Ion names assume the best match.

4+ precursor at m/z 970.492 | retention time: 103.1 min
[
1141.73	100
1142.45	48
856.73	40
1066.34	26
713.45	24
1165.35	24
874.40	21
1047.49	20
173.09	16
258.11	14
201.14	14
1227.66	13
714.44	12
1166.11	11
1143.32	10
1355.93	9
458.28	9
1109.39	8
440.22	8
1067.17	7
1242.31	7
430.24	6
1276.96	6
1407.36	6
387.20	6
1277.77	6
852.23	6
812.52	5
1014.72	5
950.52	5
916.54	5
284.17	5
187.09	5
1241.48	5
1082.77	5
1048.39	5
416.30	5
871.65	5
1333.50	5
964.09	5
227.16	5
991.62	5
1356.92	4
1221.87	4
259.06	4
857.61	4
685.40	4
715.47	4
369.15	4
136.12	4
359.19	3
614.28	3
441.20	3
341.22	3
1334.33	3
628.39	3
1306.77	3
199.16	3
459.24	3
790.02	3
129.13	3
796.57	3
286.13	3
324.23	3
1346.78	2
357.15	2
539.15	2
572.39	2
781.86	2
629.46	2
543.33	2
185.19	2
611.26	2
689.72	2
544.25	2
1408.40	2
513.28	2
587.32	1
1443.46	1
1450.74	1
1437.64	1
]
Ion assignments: 416.30: y4, 713.45: y7 +PSL, 812.52: y8 +V, 1082.77: y21^2, 1066.34: y32^3, 1141.73: y34^3 +PE, 1165.35: y35^3 +A, 201.14: b2 +TV, 258.11: b3 +G, 387.20: b4 +E, 458.28: b5 +A, 369.15: b4-18, 440.22: b5-18, 173.09: a2, 359.19: a4, 430.24: a5, 136.12: Imm-Y, 441.20: b5-18 13C, 459.24: b5 13C, 714.44: y7 13C
Peptide matches:
1) TVGEAPEGPASAFLADTTHTSLYLAGTALSHVPSLPSGR (high, 98%)
Formula: C171H268N46O57 | Monoisotopic mass: 3877.9486 Da | Explained intensity: 44% | Cleavages seen: 9 of 38 | Measured neutral mass: 3877.939 Da

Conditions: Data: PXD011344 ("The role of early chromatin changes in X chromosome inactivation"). Derived from Mus musculus. Sample conditions: strain: TX1072 female embryonic stem cell line or derived clone; material: embryonic stem cell nuclear extract; extract: anti-FLAG immunoprecipitation, on-bead digest. Proteins were proteolysed with trypsin. Acquisition: HCD on Orbitrap Fusion. Expect fragment mass errors of up to 0.5 m/z.